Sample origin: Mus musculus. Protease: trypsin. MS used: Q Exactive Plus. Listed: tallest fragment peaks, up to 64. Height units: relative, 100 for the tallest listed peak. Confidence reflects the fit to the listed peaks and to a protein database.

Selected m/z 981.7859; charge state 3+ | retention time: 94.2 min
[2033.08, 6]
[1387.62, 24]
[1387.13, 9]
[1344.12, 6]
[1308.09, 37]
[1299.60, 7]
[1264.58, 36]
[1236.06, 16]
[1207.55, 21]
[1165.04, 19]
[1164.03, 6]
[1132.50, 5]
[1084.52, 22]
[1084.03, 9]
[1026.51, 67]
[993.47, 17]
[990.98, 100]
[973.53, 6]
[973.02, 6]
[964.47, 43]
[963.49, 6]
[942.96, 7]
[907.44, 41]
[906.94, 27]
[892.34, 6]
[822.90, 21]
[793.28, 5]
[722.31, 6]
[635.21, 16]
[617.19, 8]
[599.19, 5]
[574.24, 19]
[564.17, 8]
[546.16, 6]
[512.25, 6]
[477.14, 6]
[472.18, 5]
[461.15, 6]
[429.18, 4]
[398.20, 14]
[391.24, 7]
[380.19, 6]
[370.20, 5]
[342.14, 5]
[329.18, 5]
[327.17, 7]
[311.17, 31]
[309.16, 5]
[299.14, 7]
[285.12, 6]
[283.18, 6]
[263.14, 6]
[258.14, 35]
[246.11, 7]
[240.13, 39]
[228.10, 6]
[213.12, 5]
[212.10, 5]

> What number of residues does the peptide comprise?
A total of 28 residues.

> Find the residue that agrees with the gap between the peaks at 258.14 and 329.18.
The distance between the peaks is 71.04, which fits the residue mass of alanine (A), 71.04.

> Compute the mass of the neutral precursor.
Computed: 2942.336 Da. Method: (m/z − 1.00728) × 3.

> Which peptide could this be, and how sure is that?
1) VASASGGSC(cam)DAPAPAPFNHRPGRPYC(cam)PF 99%

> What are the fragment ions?
990.98 = y17 2+, 1026.51 = y18 2+, 907.44 = y15 2+ iso1, 240.13 = b3-H2O, 1308.09 = y24 2+, 1264.58 = y23 2+, 258.14 = b3, 311.17 = b4-H2O, 906.94 = y15 2+, 1387.62 = y26 2+ iso1, 822.90 = y13 2+, 1207.55 = y21 2+, 993.47 = y8, 1236.06 = y22 2+, 398.20 = b5-H2O, 1387.13 = y26 2+, 1084.03 = y19 2+, 246.11 = int. SAS, 1164.03 = y20 2+, 228.10 = int. SAS-H2O, 892.34 = b10, 512.25 = b7-H2O, 263.14 = y2, 329.18 = b4

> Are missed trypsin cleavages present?
Zero.